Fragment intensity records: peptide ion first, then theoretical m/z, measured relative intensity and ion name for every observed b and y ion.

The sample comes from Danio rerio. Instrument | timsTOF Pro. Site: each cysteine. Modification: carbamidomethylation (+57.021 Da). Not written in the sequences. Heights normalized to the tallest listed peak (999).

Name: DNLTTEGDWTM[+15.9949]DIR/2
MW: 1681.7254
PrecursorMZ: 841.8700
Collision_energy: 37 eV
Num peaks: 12
288.20 491 y2
343.16 508 b3
403.23 315 y3
444.21 158 b4
545.26 421 b5
550.27 946 y4
651.31 683 y5
731.32 158 b7
952.42 701 y7
1009.44 719 y8
1138.48 876 y9
1239.53 999 y10

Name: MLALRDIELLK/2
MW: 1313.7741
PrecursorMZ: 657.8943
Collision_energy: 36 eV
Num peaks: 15
245.13 193 b2
260.20 999 y2
316.17 314 b3
373.28 271 y3
429.25 64 b4
585.35 185 b5
615.41 350 y5
700.38 913 b6
730.43 64 y6
813.47 157 b7
886.54 214 y7
942.51 364 b8
1055.59 171 b9
1070.66 164 y9
1168.68 164 b10

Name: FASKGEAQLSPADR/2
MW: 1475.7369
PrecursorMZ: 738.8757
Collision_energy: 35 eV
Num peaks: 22
219.11 242 b2
290.15 174 y2
306.14 174 b3
361.18 342 y3
434.24 400 b4
458.24 652 y4
491.26 447 b5
545.27 904 y5
620.30 552 b6
658.35 641 y6
691.34 315 b7
786.41 231 y7
819.40 247 b8
857.45 999 y8
932.48 226 b9
986.49 279 y9
1019.52 221 b10
1043.51 358 y10
1171.61 105 y11
1187.61 110 b12
1258.64 105 y12
1302.63 163 b13

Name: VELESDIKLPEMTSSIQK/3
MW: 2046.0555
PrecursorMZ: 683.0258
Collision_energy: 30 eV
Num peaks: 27
229.12 454 b2
275.17 184 y2
332.19 362 y6(2+)
342.20 343 b3
471.24 129 b4
475.29 386 y4
510.76 999 y9(2+)
558.28 288 b5
562.32 55 y5
567.30 135 y10(2+)
631.34 319 y11(2+)
663.37 331 y6
673.30 116 b6
687.89 349 y12(2+)
745.40 276 y13(2+)
786.39 215 b7
788.92 288 y14(2+)
794.41 110 y7
853.44 398 y15(2+)
909.98 227 y16(2+)
914.48 362 b8
923.45 165 y8
974.50 202 y17(2+)
1020.50 411 y9
1027.57 67 b9
1133.59 55 y10
1261.68 239 y11

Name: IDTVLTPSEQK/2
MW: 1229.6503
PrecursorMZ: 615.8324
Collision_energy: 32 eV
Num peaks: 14
229.12 193 b2
275.17 209 y2
330.17 136 b3
404.21 111 y3
429.23 152 b4
491.25 177 y4
542.32 66 b5
588.30 715 y5
643.37 92 b6
689.35 999 y6
802.43 424 y7
901.50 133 y8
1002.55 101 y9
1117.57 130 y10

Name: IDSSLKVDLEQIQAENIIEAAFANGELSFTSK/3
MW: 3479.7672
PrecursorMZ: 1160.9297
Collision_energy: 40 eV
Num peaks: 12
234.14 363 y2
335.19 402 y3
682.38 869 y6
811.42 246 y7
892.46 480 b16(2+)
949.00 999 b17(2+)
982.48 714 y9
1053.52 558 y10
1141.10 337 b21(2+)
1200.59 272 y11
1214.63 506 b22(2+)
1456.75 117 b27(2+)

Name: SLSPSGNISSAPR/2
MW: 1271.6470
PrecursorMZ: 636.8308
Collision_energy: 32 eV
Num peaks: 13
288.16 306 b3
343.21 145 y3
430.24 886 y4
517.27 999 y5
630.36 145 y6
643.30 725 b7
744.40 612 y7
756.39 226 b8
801.42 709 y8
843.42 145 b9
888.45 725 y9
985.51 177 y10
1072.54 145 y11

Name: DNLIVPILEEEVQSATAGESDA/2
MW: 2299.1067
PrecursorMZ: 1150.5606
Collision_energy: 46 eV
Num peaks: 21
230.08 612 b2
292.11 693 y3
343.16 999 b3
421.16 479 y4
456.25 775 b4
478.18 999 y5
549.22 785 y6
555.31 877 b5
650.26 418 y7
652.37 102 b6
721.30 102 y8
765.45 296 b7
808.33 500 y9
878.53 275 b8
936.39 296 y10
1007.58 418 b9
1035.46 275 y11
1136.62 428 b10
1293.54 163 y13
1422.59 408 y14
1650.86 336 b15

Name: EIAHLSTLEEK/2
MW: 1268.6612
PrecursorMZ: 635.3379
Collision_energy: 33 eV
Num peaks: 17
243.13 660 b2
276.16 999 y2
314.17 467 b3
405.20 210 y3
451.23 790 b4
518.28 806 y4
564.31 306 b5
619.33 193 y5
651.35 467 b6
706.36 596 y6
752.39 338 b7
819.45 886 y7
865.48 177 b8
956.50 354 y8
994.52 193 b9
1027.54 145 y9
1123.56 725 b10

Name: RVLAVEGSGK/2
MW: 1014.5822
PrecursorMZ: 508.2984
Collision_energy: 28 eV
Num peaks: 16
204.13 184 y2
256.18 103 b2
291.17 356 y3
348.19 769 y4
369.26 586 b3
440.30 379 b4
477.23 562 y5
539.37 781 b5
576.30 528 y6
647.34 597 y7
668.41 574 b6
725.43 586 b7
760.42 379 y8
812.46 517 b8
859.49 310 y9
869.48 999 b9

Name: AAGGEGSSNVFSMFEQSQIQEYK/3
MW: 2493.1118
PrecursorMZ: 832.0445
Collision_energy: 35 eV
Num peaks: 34
257.12 144 b4
310.18 999 y2
386.17 270 b5
404.71 369 y6(2+)
439.22 180 y3
443.19 225 b6
448.23 180 y7(2+)
512.26 459 y8(2+)
530.22 189 b7
567.28 756 y4
576.78 801 y9(2+)
617.25 180 b8
650.31 513 y10(2+)
680.36 738 y5
715.83 261 y11(2+)
731.30 666 b9
759.35 369 y12(2+)
808.42 333 y6
830.36 540 b10
832.88 99 y13(2+)
882.42 315 y14(2+)
895.45 603 y7
939.44 279 y15(2+)
977.43 333 b11
1023.51 477 y8
1026.47 270 y17(2+)
1054.98 711 y18(2+)
1064.46 423 b12
1148.02 162 y20(2+)
1152.55 99 y9
1176.53 351 y21(2+)
1195.50 360 b13
1299.62 126 y10
1342.57 279 b14

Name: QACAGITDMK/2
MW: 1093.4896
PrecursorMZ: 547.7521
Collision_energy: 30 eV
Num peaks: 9
278.15 312 y2
360.13 796 b3
393.18 999 y3
494.23 609 y4
607.31 281 y5
664.33 749 y6
735.37 640 y7
895.40 140 y8
966.44 640 y9